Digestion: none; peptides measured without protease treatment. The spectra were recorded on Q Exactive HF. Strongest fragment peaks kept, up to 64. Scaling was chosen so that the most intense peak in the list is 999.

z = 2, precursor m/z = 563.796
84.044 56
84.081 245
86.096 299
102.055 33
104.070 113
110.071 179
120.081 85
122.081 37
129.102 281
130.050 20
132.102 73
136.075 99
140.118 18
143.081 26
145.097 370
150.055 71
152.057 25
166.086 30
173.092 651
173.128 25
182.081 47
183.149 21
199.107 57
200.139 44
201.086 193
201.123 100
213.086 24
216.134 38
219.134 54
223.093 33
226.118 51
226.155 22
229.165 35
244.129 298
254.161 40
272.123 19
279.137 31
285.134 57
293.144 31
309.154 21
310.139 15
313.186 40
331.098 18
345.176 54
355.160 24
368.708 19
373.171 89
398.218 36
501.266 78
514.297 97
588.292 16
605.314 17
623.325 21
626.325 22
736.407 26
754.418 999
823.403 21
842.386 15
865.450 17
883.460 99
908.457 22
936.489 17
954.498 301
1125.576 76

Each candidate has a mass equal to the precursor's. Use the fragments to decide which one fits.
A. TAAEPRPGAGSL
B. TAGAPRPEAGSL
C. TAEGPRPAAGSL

TAAEPRPGAGSL, choice A. For the b and y ions, the match counts are 11 for A, 5 for B and 5 for C.

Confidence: 0.99
Fragment ions:
| m/z | ion |
|---|---|
| 84.044 | imm E-H2O |
| 86.096 | imm L/I |
| 102.055 | imm E |
| 132.102 | y1 |
| 143.081 | int AA |
| 145.097 | a2 |
| 173.092 | b2 |
| 201.086 | int AE |
| 201.123 | y2-H2O |
| 216.134 | a3 |
| 219.134 | y2 |
| 226.118 | b3-H2O |
| 244.129 | b3 |
| 254.161 | int PR |
| 272.123 | int AAE |
| 345.176 | a4 |
| 355.160 | b4-H2O |
| 368.708 | y8-H2O++ |
| 373.171 | b4 |
| 501.266 | y6 |
| 626.325 | b6 |
| 736.407 | y8-H2O |
| 754.418 | y8 |
| 865.450 | y9-H2O |
| 883.460 | y9 |
| 908.457 | b10 |
| 936.489 | y10-H2O |
| 954.498 | y10 |